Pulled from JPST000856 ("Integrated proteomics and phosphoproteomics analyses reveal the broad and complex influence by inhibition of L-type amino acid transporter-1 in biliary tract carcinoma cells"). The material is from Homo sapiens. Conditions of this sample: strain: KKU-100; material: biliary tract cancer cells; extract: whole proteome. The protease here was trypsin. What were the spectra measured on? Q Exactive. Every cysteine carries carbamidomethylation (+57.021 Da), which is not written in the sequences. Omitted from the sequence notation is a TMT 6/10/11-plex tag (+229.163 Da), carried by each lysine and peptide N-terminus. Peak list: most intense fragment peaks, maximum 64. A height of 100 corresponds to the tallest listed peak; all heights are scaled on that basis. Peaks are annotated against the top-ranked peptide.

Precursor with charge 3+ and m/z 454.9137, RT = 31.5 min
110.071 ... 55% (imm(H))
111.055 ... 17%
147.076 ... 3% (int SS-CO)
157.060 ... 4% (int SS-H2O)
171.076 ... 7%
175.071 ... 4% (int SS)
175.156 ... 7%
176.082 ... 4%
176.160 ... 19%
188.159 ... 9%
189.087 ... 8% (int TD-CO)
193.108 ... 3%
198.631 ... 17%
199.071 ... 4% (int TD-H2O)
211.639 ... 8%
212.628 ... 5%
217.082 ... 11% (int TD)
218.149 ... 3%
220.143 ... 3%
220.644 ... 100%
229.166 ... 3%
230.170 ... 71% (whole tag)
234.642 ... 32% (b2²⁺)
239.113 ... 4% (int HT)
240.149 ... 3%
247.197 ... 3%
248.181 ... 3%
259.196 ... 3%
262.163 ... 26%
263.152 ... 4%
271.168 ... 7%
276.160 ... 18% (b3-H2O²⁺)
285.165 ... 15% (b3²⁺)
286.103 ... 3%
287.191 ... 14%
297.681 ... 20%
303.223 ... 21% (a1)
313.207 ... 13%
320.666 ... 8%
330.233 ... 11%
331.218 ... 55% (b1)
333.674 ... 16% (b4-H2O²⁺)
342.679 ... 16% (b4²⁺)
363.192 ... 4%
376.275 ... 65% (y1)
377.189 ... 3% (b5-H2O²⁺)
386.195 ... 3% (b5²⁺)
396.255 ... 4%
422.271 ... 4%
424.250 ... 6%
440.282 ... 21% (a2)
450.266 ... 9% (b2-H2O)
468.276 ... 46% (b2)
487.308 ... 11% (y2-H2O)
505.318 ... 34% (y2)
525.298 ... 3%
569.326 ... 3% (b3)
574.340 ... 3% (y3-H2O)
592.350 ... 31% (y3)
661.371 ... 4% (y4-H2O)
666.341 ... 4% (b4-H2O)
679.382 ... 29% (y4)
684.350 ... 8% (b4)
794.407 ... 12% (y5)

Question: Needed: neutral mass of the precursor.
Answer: Evaluating 3 × (m/z − 1.00728) gives 1361.719 Da.

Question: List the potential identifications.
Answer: THTDSSEK
Probability correct: 0.99
Could also be: none

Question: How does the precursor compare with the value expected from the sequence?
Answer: Referenced to the computed m/z of 454.9137, the error is 0.0 ppm.